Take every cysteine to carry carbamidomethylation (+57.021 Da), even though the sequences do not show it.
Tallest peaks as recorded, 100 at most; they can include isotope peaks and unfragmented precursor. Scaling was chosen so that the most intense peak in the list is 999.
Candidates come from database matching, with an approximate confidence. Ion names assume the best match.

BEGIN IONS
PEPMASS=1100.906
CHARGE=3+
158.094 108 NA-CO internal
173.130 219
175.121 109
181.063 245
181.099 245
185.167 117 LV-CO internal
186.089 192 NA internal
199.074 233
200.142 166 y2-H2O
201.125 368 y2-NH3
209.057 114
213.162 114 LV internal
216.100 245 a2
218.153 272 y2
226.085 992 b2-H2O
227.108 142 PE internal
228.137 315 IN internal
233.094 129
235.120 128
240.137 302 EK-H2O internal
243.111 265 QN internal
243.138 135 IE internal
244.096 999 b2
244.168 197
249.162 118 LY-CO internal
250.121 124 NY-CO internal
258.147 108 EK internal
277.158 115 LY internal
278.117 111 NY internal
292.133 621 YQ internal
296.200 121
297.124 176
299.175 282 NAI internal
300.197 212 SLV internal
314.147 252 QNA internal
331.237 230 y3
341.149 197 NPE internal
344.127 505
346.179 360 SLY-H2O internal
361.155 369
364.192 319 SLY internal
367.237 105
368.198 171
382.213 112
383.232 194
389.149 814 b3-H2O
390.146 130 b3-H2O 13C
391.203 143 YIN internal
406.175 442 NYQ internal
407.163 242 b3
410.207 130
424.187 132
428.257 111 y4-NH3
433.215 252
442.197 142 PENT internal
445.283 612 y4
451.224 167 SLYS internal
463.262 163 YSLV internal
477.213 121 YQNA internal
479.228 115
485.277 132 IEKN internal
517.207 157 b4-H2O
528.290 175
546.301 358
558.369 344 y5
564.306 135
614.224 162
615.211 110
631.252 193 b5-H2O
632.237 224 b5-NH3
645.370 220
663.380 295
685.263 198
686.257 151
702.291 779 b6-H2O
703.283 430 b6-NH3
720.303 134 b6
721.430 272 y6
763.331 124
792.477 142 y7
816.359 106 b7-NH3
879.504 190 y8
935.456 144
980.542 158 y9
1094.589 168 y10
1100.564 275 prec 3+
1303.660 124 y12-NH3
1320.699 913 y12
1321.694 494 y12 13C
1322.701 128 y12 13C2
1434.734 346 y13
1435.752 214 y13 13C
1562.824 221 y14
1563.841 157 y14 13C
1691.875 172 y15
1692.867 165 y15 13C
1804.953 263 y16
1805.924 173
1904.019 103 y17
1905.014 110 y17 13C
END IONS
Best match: ENYQNAISLYSLVIEKNPENTSAYINLAK with an M+1 precursor 0.90
Modified residues: none
Formula: C147H231N37O49
Calculated monoisotopic mass: 3298.6721 Da
Residues the ladder does not order: E1-N2, Q4-A6, I7-L12, P18-E19, A28-K29

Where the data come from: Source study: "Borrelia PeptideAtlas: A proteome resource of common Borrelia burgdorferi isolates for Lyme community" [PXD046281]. The sample derives from Borreliella burgdorferi. Sample details: strain: B31; time: stationary phase; method: Q Exactive.